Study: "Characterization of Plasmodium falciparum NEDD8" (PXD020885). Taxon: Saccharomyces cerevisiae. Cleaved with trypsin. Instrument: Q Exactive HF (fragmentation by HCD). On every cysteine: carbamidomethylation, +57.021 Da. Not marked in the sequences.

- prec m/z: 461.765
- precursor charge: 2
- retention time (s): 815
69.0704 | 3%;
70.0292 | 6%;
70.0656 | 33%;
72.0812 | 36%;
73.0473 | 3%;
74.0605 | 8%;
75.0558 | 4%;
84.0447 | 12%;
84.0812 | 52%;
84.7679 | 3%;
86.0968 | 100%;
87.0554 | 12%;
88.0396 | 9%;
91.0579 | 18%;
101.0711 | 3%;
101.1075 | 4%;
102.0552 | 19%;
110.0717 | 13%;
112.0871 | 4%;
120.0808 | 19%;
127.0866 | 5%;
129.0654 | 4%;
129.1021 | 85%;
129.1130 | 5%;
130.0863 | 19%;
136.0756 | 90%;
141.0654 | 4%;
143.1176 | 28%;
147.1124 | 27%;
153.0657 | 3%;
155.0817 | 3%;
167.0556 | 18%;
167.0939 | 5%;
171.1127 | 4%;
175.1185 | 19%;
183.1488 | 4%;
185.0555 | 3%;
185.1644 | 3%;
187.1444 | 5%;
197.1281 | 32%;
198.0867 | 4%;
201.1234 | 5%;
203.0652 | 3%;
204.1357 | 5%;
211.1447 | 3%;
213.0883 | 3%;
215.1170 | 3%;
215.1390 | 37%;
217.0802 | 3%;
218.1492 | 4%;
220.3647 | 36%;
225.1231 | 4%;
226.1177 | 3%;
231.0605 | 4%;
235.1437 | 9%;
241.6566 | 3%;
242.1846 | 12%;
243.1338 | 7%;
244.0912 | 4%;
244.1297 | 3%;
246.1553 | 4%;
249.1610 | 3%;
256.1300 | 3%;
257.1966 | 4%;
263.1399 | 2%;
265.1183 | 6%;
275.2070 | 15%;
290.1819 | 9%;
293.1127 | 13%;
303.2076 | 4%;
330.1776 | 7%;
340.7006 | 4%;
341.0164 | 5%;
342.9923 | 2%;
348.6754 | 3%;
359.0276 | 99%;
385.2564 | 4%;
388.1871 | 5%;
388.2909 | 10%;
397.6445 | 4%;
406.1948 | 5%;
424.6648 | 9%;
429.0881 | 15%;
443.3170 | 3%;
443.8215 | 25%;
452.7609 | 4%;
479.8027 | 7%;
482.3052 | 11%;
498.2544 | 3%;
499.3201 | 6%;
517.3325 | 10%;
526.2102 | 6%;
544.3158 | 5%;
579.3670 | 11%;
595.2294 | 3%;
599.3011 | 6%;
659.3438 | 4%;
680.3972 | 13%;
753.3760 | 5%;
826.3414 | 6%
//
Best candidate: ELYELKK (confidence 98%)
Mods: none; Molecular formula: C43H71N9O13; From protein: Actin cytoskeleton-regulatory complex protein SLA1 (SLA1, P32790); Protein's organism: Saccharomyces cerevisiae; Measured neutral mass: 921.515 Da; Order not fixed by the main ion series: E1-L2
Fragment annotation:
mz,ion
147.11,y1 +K
275.21,y2 +K
388.29,y3 +L
517.33,y4 +E
680.40,y5 +Y
340.70,y5²⁺
243.13,b2 +EL
406.19,b3 +Y
129.10,y1-H2O
130.09,y1-NH3
257.20,y2-H2O
499.32,y4-H2O
225.12,b2-H2O
388.19,b3-H2O
102.06,a1
215.14,a2
452.76,precursor-H2O²⁺
84.04,immonium E-H2O
84.08,immonium K-NH3
86.10,immonium L/I
101.11,immonium K
136.08,immonium Y